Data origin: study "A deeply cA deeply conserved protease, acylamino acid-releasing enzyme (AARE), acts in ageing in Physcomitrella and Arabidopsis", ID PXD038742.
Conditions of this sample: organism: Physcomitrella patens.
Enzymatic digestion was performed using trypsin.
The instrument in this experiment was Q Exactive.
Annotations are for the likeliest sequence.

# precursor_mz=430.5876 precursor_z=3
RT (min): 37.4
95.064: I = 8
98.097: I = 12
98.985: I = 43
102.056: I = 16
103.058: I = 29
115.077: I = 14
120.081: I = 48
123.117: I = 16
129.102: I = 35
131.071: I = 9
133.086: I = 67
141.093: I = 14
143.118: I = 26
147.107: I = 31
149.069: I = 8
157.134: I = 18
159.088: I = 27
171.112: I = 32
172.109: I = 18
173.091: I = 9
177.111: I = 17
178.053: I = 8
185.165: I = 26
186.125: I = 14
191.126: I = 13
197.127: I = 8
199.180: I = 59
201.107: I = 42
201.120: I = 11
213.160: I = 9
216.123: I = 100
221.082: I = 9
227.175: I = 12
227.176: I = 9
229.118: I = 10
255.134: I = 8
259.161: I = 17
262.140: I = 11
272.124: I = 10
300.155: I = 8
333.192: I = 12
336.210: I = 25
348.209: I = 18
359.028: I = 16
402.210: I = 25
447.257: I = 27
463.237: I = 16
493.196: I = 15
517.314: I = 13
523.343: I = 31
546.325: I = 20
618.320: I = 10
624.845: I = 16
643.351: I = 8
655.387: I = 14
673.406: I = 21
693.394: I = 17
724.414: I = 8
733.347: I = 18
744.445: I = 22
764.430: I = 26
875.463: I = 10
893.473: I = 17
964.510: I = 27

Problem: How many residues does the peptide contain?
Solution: Its length is 12 residues.

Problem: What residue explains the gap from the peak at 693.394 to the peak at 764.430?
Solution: Delta = 71.036; match: alanine (A) (residue mass 71.037).

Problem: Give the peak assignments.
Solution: 262.140 [y2+] | 447.257 [y4+] | 546.325 [y5+] | 693.394 [y6+] | 764.430 [y7+] | 893.473 [y8+] | 964.510 [y9+] | 227.175 [b2+] | 129.102 [y1-H2O+] | 875.463 [y8-H2O+] | 199.180 [a2+] | 272.124 [internal-AEA] | 300.155 [internal-VAE] | 102.056 [immonium E] | 120.081 [immonium F]

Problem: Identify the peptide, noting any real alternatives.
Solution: {"LIVAEAFVGKDK": "99%"}

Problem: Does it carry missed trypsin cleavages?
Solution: 1 left uncut: after K10.

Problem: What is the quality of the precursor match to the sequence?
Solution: Using the theoretical m/z of 430.5870, one obtains an error of +1.5 ppm.

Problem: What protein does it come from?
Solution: Large ribosomal subunit protein uL22c (LOC112285439, A0A2K1K7H4, Physcomitrium patens), residues 197 to 208.